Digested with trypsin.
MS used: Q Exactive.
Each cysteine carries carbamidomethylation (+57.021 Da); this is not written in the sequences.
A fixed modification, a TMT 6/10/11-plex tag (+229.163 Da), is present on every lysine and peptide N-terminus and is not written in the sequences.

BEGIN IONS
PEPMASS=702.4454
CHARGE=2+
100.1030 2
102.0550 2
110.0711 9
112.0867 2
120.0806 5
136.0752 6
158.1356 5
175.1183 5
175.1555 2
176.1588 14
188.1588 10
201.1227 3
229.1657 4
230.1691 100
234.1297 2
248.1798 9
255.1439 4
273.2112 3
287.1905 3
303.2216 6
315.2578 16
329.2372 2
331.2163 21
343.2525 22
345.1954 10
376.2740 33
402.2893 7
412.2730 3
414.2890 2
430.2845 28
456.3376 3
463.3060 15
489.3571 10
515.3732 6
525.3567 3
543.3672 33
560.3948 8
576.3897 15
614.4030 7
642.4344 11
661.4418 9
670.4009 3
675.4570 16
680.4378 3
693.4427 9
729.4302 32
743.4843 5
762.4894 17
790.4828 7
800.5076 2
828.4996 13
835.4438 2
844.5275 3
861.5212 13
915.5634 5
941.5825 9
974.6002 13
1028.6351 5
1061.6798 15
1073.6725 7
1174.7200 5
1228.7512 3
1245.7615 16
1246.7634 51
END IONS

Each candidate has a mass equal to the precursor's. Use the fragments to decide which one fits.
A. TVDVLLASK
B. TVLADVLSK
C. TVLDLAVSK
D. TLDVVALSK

TVLADVLSK, labeled B.

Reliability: 99%
Assignments:
int. LS: 201.12
cleaved tag: 230.17
a1+: 303.22
b1+: 331.22
y1+: 376.27
a2+: 402.29
b2-H2O+: 412.27
b2+: 430.28
y2+: 463.31
a3+: 515.37
b3-H2O+: 525.36
b3+: 543.37
y3+: 576.39
b4+: 614.40
y4+: 675.46
p-H2O++: 693.44
b5+: 729.43
y5+: 790.48
a6+: 800.51
b6+: 828.50
y6+: 861.52
b7+: 941.58
y7+: 974.60
y8+: 1073.67